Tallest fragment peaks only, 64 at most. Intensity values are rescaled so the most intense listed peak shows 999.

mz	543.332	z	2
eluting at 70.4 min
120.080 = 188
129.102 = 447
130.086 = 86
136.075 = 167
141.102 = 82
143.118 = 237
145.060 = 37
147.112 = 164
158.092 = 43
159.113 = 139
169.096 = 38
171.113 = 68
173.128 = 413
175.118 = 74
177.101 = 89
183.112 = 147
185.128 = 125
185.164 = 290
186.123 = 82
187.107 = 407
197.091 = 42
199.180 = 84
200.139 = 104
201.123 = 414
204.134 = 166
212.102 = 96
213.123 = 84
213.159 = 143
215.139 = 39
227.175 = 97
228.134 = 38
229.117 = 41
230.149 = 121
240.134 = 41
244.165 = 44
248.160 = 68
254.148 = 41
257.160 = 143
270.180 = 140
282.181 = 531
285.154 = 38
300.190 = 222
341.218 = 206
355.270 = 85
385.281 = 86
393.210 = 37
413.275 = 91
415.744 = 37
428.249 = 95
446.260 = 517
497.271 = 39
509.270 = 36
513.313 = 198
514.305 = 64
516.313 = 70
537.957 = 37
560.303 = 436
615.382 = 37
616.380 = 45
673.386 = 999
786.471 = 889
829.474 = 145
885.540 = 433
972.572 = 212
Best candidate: LSVIINPTTK
Match confidence: 99%
Modified residues: none
Chemical formula: C49H88N12O15
Calculated mass: 1084.6492 Da
Matched intensity: 74%
Bonds covered: 8 of 9
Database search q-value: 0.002
Precursor neutral mass: 1084.649 Da
Termini: one end was not made by the enzyme
Order not shown by the fragments: P7-T8
Interpreted peaks: y1 +K at 147.112; y2 +T at 248.160; y4 +PT at 446.260; y5 +N at 560.303; y6 +I at 673.386; y7 +I at 786.471; y8 +V at 885.540; y9 +S at 972.572; b2 +LS at 201.123; b3 +V at 300.190; b4 +I at 413.275; y1-H2O at 129.102; y1-NH3 at 130.086; y2-H2O at 230.149; y4-H2O at 428.249; b2-H2O at 183.112; b3-H2O at 282.181; a2 at 173.128; a4 at 385.281; internal SV-CO at 159.113; internal SV-H2O at 169.096; internal VI-CO at 185.164; internal SV at 187.107; internal II-CO at 199.180; internal IN-CO at 200.139; internal NP at 212.102; internal VI at 213.159; internal II at 227.175; internal IN at 228.134; internal IIN at 341.218

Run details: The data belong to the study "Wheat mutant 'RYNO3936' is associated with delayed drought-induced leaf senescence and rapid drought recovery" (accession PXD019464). Biological source: Triticum aestivum. The sample: material: leaf. Proteolysis: trypsin. The instrument was Orbitrap Fusion.